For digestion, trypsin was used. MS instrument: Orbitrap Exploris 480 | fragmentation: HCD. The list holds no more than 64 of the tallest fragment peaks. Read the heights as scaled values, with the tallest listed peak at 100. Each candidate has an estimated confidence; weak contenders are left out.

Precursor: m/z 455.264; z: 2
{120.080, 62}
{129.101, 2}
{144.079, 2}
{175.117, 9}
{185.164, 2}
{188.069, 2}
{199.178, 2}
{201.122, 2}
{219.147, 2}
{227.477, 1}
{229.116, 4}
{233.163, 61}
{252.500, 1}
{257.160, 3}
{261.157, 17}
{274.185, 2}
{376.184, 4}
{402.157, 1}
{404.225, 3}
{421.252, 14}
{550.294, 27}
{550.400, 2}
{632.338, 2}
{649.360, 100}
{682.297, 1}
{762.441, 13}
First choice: FIVEFVR
Match probability: 0.99
Other possibilities: nothing close
PTMs: none | Bonds covered: 6 of 6 | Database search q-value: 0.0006 | Observed mass: 908.513 Da | Residues the ladder does not order: none
Ions assigned:
{120.080, 62} "imm(F)"
{129.101, 2} "?"
{144.079, 2} "?"
{175.117, 9} "y1"
{185.164, 2} "?"
{188.069, 2} "?"
{199.178, 2} "?"
{201.122, 2} "internal VE-28"
{219.147, 2} "?"
{227.477, 1} "?"
{229.116, 4} "internal VE"
{233.163, 61} "a2"
{252.500, 1} "?"
{257.160, 3} "y2-17"
{261.157, 17} "b2"
{274.185, 2} "y2"
{376.184, 4} "internal VEF"
{402.157, 1} "?"
{404.225, 3} "y3-17"
{421.252, 14} "y3"
{550.294, 27} "y4"
{550.400, 2} "?"
{632.338, 2} "y5-17"
{649.360, 100} "y5"
{682.297, 1} "?"
{762.441, 13} "y6"